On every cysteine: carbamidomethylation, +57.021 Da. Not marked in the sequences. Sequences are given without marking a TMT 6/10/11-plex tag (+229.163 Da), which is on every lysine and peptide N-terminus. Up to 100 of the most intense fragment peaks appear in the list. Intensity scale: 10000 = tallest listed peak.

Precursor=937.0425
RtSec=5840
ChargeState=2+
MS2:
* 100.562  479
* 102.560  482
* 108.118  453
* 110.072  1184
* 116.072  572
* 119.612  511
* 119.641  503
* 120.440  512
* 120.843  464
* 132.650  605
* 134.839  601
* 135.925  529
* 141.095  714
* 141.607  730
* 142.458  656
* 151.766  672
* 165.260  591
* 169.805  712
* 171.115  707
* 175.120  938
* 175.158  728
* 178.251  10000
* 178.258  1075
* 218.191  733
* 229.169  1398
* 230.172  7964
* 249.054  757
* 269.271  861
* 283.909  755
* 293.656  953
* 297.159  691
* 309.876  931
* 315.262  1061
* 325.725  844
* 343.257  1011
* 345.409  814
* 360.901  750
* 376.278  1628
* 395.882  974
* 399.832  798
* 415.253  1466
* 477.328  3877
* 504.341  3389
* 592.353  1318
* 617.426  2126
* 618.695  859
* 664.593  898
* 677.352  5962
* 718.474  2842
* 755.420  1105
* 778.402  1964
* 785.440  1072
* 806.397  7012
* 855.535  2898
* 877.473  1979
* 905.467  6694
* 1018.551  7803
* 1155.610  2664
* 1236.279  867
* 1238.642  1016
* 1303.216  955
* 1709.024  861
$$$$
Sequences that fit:
1. GQFDEVLHTIGAK (high, 99%)
Theoretical neutral mass: 1872.0511 Da
Precursor error: +10.3 ppm
Matched intensity: 56%
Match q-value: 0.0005
Source protein: Carbamoyl phosphate synthase large chain (carB, B8FT10)
Location: 674-686
Species: Desulfitobacterium hafniense
Observed mass: 1872.070 Da
Order taken from the database: G1-Q2, F3-D4, G11-A12
Annotated peaks:
* 110.072 = Imm-H
* 171.115 = int. IG
* 230.172 = cleaved tag
* 376.278 = y1
* 415.253 = b2
* 504.341 = y3
* 617.426 = y4
* 677.352 = b4
* 718.474 = y5
* 778.402 = a5
* 785.440 = y12-NH3^2
* 806.397 = b5
* 855.535 = y6
* 877.473 = a6
* 905.467 = b6
* 1018.551 = b7
* 1155.610 = b8
* 1238.642 = b9-H2O

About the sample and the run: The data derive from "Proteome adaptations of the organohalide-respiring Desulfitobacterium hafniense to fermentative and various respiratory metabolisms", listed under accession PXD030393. The sample analysed here came from Desulfitobacterium hafniense DCB-2. Experimental condition: strain: DCB-2; material: cells; extract: OFF-Gel peptide fraction; fraction: 05. Proteins were cut into peptides with trypsin. Spectra from Orbitrap Fusion Lumos, fragmentation method HCD.